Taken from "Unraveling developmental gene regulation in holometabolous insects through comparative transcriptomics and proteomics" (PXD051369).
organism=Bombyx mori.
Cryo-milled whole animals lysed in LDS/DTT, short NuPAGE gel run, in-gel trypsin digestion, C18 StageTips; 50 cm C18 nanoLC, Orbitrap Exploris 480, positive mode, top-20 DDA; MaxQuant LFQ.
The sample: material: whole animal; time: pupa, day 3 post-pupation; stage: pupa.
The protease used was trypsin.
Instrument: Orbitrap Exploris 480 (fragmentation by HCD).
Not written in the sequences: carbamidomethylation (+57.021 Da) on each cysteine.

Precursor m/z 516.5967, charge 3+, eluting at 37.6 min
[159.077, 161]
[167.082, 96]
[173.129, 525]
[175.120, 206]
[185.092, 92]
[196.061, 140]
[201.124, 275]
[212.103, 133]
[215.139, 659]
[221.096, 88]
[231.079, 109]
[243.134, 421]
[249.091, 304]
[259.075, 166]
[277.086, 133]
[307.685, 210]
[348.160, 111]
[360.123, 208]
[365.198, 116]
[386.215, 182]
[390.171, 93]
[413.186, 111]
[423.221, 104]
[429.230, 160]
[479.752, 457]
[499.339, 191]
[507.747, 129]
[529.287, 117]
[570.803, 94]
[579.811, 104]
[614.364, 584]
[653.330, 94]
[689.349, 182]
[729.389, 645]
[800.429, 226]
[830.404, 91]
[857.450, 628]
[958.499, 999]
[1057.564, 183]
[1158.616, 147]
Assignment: IEM[+15.9949]TVTGAN[+0.9840]DRPVK, almost certain
Elemental formula: C64H110N18O24S
Neutral mass: 1546.768 Da
Stretches of unproven order: I1-E2, R11-K14
Fragment assignments:
499.339,y4+
614.364,y5+
307.685,y5++
729.389,y6+
365.198,y6++
800.429,y7+
857.450,y8+
429.230,y8++
958.499,y9+
479.752,y9++
1057.564,y10+
529.287,y10++
1158.616,y11+
579.811,y11++
653.330,y12++
243.134,b2+
390.171,b3+
570.803,y11-H2O++
215.139,a2+
159.077,int. TG
173.129,int. TV-CO
201.124,int. TV
221.096,int. M[+15.9949]T-CO
231.079,int. M[+15.9949]T-H2O
249.091,int. M[+15.9949]T
259.075,int. EM[+15.9949]-H2O
277.086,int. EM[+15.9949]
348.160,int. M[+15.9949]TV